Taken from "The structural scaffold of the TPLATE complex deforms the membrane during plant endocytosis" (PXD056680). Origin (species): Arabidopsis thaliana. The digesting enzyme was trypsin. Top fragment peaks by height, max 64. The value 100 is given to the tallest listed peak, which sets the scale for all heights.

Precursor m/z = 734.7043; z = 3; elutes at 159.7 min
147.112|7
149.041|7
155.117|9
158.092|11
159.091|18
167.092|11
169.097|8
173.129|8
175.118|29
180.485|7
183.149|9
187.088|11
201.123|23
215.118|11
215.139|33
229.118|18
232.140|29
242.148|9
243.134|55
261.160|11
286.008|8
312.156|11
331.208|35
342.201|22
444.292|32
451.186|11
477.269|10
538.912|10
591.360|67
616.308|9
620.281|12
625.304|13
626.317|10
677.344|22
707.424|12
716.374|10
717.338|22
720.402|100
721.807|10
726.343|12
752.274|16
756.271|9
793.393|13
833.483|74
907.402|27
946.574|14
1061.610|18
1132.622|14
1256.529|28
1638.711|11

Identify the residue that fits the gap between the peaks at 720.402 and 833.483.
The observed gap, 113.081, agrees with the residue mass of leucine or isoleucine (L/I), 113.084.

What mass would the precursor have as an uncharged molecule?
Multiplying (m/z − 1.00728) by 3 gives a neutral mass of 2201.091 Da.

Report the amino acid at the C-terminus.
Arginine, R.

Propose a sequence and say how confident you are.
{"LEVYTADDYADILEFLVGR": "99%"}

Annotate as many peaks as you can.
y1-NH3 = 158.092 | y1 = 175.118 | int. EV-CO = 201.123 | a2 = 215.139 | int. EV = 229.118 | y2 = 232.140 | b2 = 243.134 | int. FL = 261.160 | y3 = 331.208 | b3 = 342.201 | y4 = 444.292 | y5 = 591.360 | b6 = 677.344 | y6 = 720.402 | y7 = 833.483 | b8 = 907.402 | y8 = 946.574 | b11 = 1256.529

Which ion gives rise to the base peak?
Peak at m/z 720.402, assigned y6: the last 6 residues (EFLVGR), charge 1+.